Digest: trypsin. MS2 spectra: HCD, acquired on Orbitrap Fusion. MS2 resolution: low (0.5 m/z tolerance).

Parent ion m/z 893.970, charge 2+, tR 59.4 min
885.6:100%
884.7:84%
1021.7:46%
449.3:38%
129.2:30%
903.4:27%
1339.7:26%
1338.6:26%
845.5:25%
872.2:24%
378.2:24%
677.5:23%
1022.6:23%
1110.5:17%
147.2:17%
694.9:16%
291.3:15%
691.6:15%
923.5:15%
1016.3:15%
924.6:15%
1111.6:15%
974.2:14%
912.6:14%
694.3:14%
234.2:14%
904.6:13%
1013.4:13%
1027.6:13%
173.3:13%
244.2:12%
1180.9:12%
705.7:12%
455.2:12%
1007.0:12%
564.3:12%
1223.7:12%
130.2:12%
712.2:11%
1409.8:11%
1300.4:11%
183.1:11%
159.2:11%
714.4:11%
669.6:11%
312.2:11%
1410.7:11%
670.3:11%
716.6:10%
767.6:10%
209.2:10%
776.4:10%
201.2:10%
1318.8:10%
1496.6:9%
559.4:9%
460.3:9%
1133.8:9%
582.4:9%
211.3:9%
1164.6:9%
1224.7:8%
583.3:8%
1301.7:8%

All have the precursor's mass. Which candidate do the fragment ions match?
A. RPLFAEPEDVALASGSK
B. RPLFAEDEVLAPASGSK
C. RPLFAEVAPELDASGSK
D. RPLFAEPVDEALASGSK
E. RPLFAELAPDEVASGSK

C
A count of matched b and y ions gives 12 for A, 12 for B, 19 for C, 12 for D and 14 for E.

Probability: 99%
Fragment assignments: a1 or y1-H2O = 129.2; y1 = 147.2; y2 = 234.2; y3 = 291.3; y4 = 378.2; y5 = 449.3; y6 = 564.3; y7 = 677.5; b13(2+) = 705.7; b6 = 714.4; y15(2+) = 767.6; y9 = 903.4; y9 isotope = 904.6; b10 = 1110.5; b10 isotope = 1111.6; b11 = 1223.7; b11 isotope = 1224.7; b12 = 1338.6; b12 isotope = 1339.7; b13 = 1409.8; b13 isotope = 1410.7; b14 = 1496.6